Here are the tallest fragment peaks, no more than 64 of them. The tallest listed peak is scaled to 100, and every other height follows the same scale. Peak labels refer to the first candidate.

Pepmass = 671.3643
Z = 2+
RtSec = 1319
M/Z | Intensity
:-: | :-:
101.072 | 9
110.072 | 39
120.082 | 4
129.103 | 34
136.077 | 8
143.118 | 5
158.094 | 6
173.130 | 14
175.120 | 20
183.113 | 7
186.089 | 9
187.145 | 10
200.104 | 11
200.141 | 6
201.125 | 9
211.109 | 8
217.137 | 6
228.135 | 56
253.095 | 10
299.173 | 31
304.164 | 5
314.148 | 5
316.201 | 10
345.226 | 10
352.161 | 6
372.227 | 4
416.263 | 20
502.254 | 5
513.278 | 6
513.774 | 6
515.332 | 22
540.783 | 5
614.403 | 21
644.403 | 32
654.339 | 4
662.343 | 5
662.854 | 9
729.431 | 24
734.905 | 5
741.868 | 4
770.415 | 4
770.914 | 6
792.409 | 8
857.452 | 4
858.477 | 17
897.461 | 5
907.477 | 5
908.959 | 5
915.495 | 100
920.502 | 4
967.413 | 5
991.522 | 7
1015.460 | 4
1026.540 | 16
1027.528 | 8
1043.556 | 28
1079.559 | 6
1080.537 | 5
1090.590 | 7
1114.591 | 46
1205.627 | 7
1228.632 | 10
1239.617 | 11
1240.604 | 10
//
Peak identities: imm Q 101.072, y1-NH3+ 158.094, y1+ 175.120, NA internal 186.089, AQ internal 200.104, a2+ 200.141, b2-NH3+ 211.109, b2+ 228.135, b3+ 299.173, NAQ internal 314.148, y3+ 345.226, y4+ 416.263, y10-H2O++ 513.278, y10-NH3++ 513.774, y5+ 515.332, y6+ 614.403, precursor-NH3++ 662.854, y7+ 729.431, y8+ 858.477, y9+ 915.495, y10-NH3+ 1026.540, y10+ 1043.556, y11+ 1114.591, y12+ 1228.632
Potential peptides:
1. LNAQGEDVVAGIR (50%)
2. INAQGEDVVAGIR (50%)
The sequence fits with Ile and with Leu.

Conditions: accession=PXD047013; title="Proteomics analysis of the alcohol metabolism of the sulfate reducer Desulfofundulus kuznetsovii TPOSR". Source organism: Desulfofundulus sp. TPOSR. Sample details: strain: TPOSR (DSM 110707); genome: GCF_011393055.1; material: cells; treatment: lactate (20 mM) as electron donor; time: mid-exponential phase. The protease used was trypsin. These are HCD spectra acquired on Orbitrap Exploris 480.